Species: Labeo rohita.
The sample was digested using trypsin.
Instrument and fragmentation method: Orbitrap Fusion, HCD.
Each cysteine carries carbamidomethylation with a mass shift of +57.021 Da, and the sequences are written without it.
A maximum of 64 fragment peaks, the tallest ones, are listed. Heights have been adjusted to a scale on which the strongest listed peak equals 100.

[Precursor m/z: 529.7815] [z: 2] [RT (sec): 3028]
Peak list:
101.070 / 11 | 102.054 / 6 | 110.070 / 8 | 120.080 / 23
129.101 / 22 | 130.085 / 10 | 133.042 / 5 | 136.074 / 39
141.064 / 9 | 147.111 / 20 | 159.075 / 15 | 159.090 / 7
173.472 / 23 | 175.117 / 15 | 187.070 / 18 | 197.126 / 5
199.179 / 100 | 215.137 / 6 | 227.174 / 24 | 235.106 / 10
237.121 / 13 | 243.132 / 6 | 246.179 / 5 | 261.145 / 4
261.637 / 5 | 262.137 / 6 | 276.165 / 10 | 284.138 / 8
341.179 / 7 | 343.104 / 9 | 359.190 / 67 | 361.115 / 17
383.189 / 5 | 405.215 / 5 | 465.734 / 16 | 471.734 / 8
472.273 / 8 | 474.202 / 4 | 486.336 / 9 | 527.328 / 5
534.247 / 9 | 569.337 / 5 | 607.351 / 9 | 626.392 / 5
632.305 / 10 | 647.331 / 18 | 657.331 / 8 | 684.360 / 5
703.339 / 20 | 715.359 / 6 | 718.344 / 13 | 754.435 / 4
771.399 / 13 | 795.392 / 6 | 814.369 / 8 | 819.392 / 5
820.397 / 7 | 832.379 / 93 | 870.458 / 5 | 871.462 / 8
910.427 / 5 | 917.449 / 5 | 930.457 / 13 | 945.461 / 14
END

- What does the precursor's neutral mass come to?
  1057.548 Da, found by subtracting 1.00728 from the m/z and multiplying the difference by 2.

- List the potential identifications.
  * LIEACLPDK (prob. 99%)

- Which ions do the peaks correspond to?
  102.054 is Imm-E, 129.101 is y1-H2O+, 130.085 is y1-NH3+, 133.042 is Imm-C(cam), 147.111 is y1+, 199.179 is a2+, 215.137 is internal IE-CO, 227.174 is b2+, 243.132 is internal IE, 262.137 is y2+, 341.179 is y3-H2O+, 343.104 is internal EAC-H2O, 359.190 is y3+, 361.115 is internal EAC, 472.273 is y4+, 632.305 is y5+, 703.339 is y6+, 814.369 is y7-H2O+, 832.379 is y7+, 945.461 is y8+